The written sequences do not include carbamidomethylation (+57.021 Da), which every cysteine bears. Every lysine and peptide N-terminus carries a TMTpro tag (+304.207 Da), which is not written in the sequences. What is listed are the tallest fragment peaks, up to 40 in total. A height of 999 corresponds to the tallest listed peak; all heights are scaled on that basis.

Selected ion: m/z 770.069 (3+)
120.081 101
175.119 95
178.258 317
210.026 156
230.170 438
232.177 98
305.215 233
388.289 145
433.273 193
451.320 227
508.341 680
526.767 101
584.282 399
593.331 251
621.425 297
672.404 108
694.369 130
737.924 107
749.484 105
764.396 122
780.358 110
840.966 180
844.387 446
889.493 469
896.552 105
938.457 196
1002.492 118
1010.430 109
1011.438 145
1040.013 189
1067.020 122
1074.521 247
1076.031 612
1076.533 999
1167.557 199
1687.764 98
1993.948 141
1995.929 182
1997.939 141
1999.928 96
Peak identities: y1 +K (451.32); y2 +G (508.34); y3 +I (621.43); y4 +Q (749.48); y5 +F (896.55); y10 2+ (764.40); y14 2+ (938.46); b1 +Q (433.27); b4 +SSS (694.37); b7 2+ +SRD (526.77); b8 +D (1167.56); b8 2+ (584.28); b11 2+ +NMF (780.36); b12 +Q (1687.76); b12 2+ (844.39); immonium F (120.08); whole tag (305.22)
Top hit: QSSSSRDDNMFQIGK
Conf.: secure
Molecular formula: C84[13C]14H160N24[15N]4O33S
Calculated monoisotopic mass: 2307.1774 Da
Cleavages seen: 10 of 14
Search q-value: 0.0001
Protein match: Activated RNA polymerase II transcriptional coactivator p15 (Sub1, P11031)
Protein positions: 54-68
Species: Mus musculus
Order not shown by the fragments: R6-D7, N9-M10

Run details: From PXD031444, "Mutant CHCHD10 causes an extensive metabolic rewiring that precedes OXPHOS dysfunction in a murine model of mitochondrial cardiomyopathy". Sampled organism(s): Mus musculus. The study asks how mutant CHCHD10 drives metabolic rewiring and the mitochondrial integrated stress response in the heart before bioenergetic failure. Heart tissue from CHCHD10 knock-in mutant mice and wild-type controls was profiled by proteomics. Sample details: material: heart. For digestion, trypsin was used. Recorded with HCD fragmentation (instrument: Orbitrap Fusion Lumos).